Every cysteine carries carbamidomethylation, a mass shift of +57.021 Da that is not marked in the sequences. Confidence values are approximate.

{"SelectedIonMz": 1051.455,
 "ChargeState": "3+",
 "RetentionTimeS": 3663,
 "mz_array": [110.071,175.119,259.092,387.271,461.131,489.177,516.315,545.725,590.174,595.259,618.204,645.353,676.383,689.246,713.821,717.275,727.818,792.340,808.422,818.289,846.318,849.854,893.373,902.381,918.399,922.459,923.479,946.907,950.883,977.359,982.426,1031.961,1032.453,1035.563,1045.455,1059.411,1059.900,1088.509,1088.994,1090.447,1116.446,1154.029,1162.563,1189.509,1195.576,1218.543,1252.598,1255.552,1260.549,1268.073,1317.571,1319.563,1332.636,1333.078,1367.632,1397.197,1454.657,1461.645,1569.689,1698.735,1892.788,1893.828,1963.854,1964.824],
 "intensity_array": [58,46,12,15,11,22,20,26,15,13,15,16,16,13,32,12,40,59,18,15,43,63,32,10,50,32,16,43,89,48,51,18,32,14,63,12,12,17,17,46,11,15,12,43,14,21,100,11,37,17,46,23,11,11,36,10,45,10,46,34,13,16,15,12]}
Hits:
  M(ox)TEEEVEMLVAGHEDSN(-nh3)GCINYEELVR (very weak, 35%)
Assigned peaks:
| m/z | ion |
|---|---|
| 175.119 | y1 +R |
| 387.271 | y3 +LV |
| 516.315 | y4 +E |
| 645.353 | y5 +E |
| 808.422 | y6 +Y |
| 922.459 | y7 +N |
| 1195.576 | y9 +CI |
| 1252.598 | y10 +G |
| 902.381 | b16^2+ |
| 950.883 | b17^2+ +N(-nh3) |
| 1059.411 | b19^2+ +GC |
| 618.204 | b5-H2O |
| 717.275 | b6-H2O |
| 846.318 | b7-H2O |
| 977.359 | b8-H2O |
| 1090.447 | b9-H2O |
| 1189.509 | b10-H2O |
| 1260.549 | b11-H2O |
| 1317.571 | b12-H2O |
| 727.818 | b13-H2O^2+ |
| 792.340 | b14-H2O^2+ |
| 849.854 | b15-H2O^2+ |
| 893.373 | b16-H2O^2+ |
| 1045.455 | prec-H2O^3+ |
| 259.092 | int. EE |
| 110.071 | immonium H |

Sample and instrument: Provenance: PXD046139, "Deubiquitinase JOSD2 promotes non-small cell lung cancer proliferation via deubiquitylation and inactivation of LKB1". Origin (species): Homo sapiens. Sample conditions: material: cell lysate affinity pull-down. For digestion, trypsin was used. Peptides were fragmented with HCD and the spectra were recorded on Q Exactive Plus.